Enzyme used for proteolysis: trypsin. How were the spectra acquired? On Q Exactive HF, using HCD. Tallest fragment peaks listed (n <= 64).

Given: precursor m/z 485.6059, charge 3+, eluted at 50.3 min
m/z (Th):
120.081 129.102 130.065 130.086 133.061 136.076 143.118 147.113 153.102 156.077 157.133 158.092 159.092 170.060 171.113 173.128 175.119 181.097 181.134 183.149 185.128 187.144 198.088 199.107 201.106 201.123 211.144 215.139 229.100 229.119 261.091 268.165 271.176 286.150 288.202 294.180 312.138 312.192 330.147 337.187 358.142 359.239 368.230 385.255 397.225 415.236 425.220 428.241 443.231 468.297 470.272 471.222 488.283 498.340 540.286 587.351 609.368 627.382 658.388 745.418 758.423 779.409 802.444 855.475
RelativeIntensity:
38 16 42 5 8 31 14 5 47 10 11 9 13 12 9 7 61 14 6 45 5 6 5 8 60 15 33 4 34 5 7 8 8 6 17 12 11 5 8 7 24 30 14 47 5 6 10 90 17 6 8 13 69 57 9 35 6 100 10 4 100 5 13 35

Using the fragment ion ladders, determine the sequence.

Precursor record: m/z 485.6059 | charge 3+ | neutral mass 1453.796 Da.

The y series is read from the C-terminus and starts from water plus a proton (19.018):
y1 175.119: +156.101 = R
y2 288.202: +113.083 = L/I
y3 359.239: +71.037 = A
y4 488.283: +129.044 = E
y5 587.351: +99.068 = V
y6 658.388: +71.037 = A
y7 745.418: +87.030 = S
y8 802.444: +57.026 = G
Remaining mass between the last y ion and MH+: 652.36 = an unread stretch

b series, read from the N-terminus, starting from a proton (1.007):
b2 229.100: +228.093 = a gap that may be D + L/I, or E + V, or M + P, or N + N (this step gives no order)
b3 330.147: +101.047 = T
b4 443.231: +113.084 = L/I
b5 540.286: +97.055 = P

Between the cleavages of b 540.286 and y 802.444, by the precursor mass: 113.08 = L/I

Together the steps give [gap 228.093]TLPLGSAVEALR, with each open stretch written as its mass. Leu and Ile weigh the same, so both are written L.

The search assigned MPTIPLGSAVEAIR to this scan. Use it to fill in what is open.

The gap of 228.093 is MP, calculated 228.093.
Peptide mass: 1453.796 Da (calculated).

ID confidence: confident
Fragment matches:
y1 175.119
y2 288.202
y3 359.239
y4 488.283
y5 587.351
y5^2 294.180
y6 658.388
y7 745.418
y8 802.444
b2 229.100
b3 330.147
b4 443.231
b5 540.286
y1-NH3 158.092
y2-NH3 271.176
y4-H2O 470.272
b3-H2O 312.138
b4-H2O 425.220
b8-H2O 779.409
a2 201.106
a4 415.236
int(PLG) 268.165
int(PTI) 312.192